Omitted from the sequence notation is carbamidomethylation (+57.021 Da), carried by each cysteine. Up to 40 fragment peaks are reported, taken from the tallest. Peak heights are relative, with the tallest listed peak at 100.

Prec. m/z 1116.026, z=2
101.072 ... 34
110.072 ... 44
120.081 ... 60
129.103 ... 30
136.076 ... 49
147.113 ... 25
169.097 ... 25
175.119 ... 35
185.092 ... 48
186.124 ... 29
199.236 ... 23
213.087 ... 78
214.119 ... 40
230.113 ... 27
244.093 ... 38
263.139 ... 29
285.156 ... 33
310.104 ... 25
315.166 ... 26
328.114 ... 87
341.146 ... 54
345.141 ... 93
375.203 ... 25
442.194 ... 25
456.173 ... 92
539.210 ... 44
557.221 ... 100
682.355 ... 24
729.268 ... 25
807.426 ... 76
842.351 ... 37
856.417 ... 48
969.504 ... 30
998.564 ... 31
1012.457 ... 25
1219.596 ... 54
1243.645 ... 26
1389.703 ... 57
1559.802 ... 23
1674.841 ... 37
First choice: DPDQTDGLGLSYLSSHIANVE
Probability correct: 0.99
Other possibilities: none
Mods: none
Formula: C95H147N25O37
Calculated mass: 2230.0390 Da
Source protein: Gelsolin (GSN, P06396)
Location: 398-418
Assigned peaks:
- Imm-Q, 101.072
- Imm-H, 110.072
- Imm-Y, 136.076
- a2, 185.092
- internal-NV-CO, 186.124
- b2, 213.087
- internal-NV, 214.119
- internal-QT, 230.113
- internal-DQ, 244.093
- internal-ANV, 285.156
- b3-H2O, 310.104
- b3, 328.114
- internal-PDQ, 341.146
- internal-DQT, 345.141
- internal-PDQT, 442.194
- b4, 456.173
- b5-H2O, 539.210
- b5, 557.221
- y6, 682.355
- b7, 729.268
- b8, 842.351
- y8, 856.417
- y9, 969.504
- b10, 1012.457
- y11, 1219.596
- y13, 1389.703
- y15, 1559.802
- y16, 1674.841

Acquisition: Sampled organism(s): Homo sapiens. Experimental condition: material: saliva; clinical group: healthy; fraction: 2. Precursor fragmentation: HCD.